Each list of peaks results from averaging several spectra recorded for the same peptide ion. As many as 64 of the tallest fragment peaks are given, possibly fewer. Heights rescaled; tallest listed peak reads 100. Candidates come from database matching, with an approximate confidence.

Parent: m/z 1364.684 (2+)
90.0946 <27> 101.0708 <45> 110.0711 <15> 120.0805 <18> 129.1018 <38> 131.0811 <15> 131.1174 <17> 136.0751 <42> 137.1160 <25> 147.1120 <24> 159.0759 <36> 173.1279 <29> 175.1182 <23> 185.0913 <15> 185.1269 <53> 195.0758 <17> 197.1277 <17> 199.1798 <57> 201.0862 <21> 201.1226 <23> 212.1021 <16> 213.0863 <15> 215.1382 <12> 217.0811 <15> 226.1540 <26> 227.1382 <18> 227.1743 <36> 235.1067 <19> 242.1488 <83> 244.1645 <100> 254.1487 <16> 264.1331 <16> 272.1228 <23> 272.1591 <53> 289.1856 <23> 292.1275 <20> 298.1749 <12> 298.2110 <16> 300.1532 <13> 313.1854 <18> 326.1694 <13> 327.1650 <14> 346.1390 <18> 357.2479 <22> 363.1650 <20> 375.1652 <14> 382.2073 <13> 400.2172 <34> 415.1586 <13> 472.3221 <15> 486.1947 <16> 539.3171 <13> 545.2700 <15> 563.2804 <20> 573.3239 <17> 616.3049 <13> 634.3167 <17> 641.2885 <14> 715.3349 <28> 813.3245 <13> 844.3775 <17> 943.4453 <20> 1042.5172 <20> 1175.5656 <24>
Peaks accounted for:
147.1120: y1+ +K
244.1645: y2+ +P
357.2479: y3+ +L
573.3239: y5+ +TD
159.0759: b2+ +SA
272.1591: b3+ +L
400.2172: b4+ +Q
563.2804: b5+ +Y
634.3167: b6+ +A
129.1018: y1-H2O+
226.1540: y2-H2O+
227.1382: y2-NH3+
254.1487: b3-H2O+
382.2073: b4-H2O+
545.2700: b5-H2O+
616.3049: b6-H2O+
131.0811: a2+
313.1854: int. ALQ
326.1694: int. DLP
363.1650: int. QYA
101.0708: immonium Q
136.0751: immonium Y
Proposed sequence: SALQYAASVA(me3)GLM(ox)ITTEC(cam)MVTDLPK - moderate, 70%; alternatively SALQYAASVA(me3)GLMITTEC(cam)M(ox)VTDLPK - very low, 20%
Localization is not certain.

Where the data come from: The material is from Escherichia coli. The fragmentation method was HCD.